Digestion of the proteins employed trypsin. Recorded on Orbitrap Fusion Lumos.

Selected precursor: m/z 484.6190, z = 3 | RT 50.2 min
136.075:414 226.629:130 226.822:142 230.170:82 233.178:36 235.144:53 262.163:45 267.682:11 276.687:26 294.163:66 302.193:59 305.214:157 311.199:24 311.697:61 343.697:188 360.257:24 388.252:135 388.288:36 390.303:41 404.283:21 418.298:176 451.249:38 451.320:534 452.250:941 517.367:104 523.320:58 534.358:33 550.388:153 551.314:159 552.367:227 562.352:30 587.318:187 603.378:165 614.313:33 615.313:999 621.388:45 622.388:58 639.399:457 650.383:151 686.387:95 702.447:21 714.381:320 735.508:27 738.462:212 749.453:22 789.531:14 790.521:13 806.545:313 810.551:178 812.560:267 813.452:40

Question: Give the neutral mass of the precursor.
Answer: By the relation M = (m/z − 1.00728) × 3, M is 1450.835 Da.

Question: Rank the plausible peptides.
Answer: [TMTpro]-M[Oxidation]YVVSTK[TMTpro] - 99%

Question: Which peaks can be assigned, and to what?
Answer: [(136.075, "imm(Y)"), (267.682, "y2-18^2"), (276.687, "y2^2"), (305.214, "whole tag"), (311.199, "y3-18^2"), (451.320, "y1"), (452.250, "b1"), (534.358, "y2-18"), (551.314, "b2-64"), (552.367, "y2"), (587.318, "a2"), (615.313, "b2"), (621.388, "y3-18"), (639.399, "y3"), (650.383, "b3-64"), (686.387, "a3"), (714.381, "b3"), (738.462, "y4"), (749.453, "b4-64"), (813.452, "b4")]

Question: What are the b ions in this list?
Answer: b1, b2, b3 and b4.